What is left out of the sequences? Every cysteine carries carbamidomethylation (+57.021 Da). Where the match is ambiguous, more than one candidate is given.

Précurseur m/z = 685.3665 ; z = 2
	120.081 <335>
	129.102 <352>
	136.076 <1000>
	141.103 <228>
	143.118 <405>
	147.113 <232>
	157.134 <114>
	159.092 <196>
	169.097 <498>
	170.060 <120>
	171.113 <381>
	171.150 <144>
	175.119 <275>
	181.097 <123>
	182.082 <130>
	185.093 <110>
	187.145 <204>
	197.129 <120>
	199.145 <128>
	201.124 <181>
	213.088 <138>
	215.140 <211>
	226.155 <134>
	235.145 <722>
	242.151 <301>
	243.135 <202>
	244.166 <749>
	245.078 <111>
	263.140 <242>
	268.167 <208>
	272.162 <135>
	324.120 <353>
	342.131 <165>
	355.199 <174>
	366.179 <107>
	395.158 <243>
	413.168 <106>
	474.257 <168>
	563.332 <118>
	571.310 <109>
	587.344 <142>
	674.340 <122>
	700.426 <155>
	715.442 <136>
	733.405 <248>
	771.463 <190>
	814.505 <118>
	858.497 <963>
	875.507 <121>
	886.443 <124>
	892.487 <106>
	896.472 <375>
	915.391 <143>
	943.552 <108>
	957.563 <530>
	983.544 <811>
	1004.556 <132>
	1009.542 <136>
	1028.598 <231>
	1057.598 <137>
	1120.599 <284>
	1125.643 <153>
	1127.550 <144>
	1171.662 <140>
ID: EDPAVSALLTEPK (prob. 99%)
Monoisotopic mass: 1368.7137 Da | Error: +3.5 ppm | Backbone bonds with an ion: 10 of 12 | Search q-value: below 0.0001 | Protein match: Glutathione S-transferase omega (GSTO1, A0A6J2D7R9) | Measured neutral mass: 1368.718 Da | Residues the ladder does not order: E1-D2, T10-E11
Peak identities:
- 147.113: y1
- 244.166: y2
- 474.257: y4
- 587.344: y5
- 700.426: y6
- 771.463: y7
- 858.497: y8
- 957.563: y9
- 1028.598: y10
- 563.332: y11^2
- 245.078: b2
- 342.131: b3
- 413.168: b4
- 896.472: b9
- 129.102: y1-H2O
- 226.155: y2-H2O
- 355.199: y3-H2O
- 324.120: b3-H2O
- 395.158: b4-H2O
- 268.167: PAV internal
- 272.162: SAL internal

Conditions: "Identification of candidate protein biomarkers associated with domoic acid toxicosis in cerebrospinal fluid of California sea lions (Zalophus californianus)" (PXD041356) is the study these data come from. The sample was prepared from Zalophus californianus. Recorded for this sample: material: cerebrospinal fluid; setting: stranded animals in rehabilitation, collected post-mortem. Digested with trypsin. The mass spectrometer used for acquisition was Orbitrap Fusion Lumos.